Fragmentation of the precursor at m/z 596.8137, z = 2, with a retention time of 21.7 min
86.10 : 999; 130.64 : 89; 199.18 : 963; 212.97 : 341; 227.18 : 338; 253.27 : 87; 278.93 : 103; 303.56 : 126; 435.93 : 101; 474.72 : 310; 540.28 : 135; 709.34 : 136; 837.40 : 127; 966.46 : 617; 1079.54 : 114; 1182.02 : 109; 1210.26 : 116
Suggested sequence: IIEQDGDKFK
Probability correct: 0.90
Chemical formula: C53H85N13O18 | Calculated monoisotopic mass: 1191.6136 Da | Precursor error: -0.6 ppm | Explained intensity: 78% | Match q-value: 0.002 | From protein: RBP2 protein (RBP2, A7MBG1) | Taxon: Bos taurus | Observed mass: 1191.613 Da | Order not fixed by the main ion series: D5-K10
Assignments: 86.10 = immonium L/I, 199.18 = a2, 227.18 = b2, 474.72 = y8-H2O 2+, 540.28 = y9 2+, 709.34 = y6, 837.40 = y7, 966.46 = y8, 1079.54 = y9

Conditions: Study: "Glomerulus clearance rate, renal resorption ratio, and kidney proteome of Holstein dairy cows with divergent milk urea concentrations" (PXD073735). The sample is from Bos taurus. Conditions of this sample: strain: German Holstein; material: kidney cortex and medulla; medium: total mixed ration, 15% crude protein. The proteins had been digested by trypsin. The instrument in this experiment was Q Exactive HF.